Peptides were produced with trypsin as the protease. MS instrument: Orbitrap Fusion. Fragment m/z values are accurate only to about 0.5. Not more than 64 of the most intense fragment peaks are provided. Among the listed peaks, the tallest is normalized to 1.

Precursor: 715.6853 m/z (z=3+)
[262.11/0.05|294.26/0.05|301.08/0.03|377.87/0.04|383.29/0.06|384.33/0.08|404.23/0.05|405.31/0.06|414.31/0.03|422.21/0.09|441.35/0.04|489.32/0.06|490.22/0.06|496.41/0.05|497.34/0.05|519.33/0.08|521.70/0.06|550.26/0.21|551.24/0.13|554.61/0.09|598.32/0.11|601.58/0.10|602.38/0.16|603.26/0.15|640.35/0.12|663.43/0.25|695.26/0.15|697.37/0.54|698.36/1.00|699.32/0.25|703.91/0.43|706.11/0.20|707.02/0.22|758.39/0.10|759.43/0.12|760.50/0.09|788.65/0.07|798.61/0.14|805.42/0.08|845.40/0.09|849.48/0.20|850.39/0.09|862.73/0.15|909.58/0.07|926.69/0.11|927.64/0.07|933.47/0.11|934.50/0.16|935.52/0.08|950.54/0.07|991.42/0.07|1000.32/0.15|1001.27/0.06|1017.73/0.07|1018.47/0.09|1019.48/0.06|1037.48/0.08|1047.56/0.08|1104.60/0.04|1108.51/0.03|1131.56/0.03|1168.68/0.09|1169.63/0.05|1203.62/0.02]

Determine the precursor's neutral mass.
The value is 2144.034 Da, the product of (m/z − 1.00728) and 3.

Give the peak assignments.
ion	m/z
y2	294.26
y3-18	404.23
y3	422.21
y4	550.26
b9^2 or y9^2	554.61
b10^2	598.32
y5	663.43
b13^2	798.61
y6	849.48
y6 iso1	850.39
b14^2	862.73
b15^2	926.69
y7-17	933.47
y7	950.54
b16^2	1000.32

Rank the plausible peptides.
RSTDVWYEASTWIQQFK (prob. 99%)

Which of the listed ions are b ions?
b10, b13, b14, b15 and b16.

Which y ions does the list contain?
y2, y3, y4, y5, y6 and y7.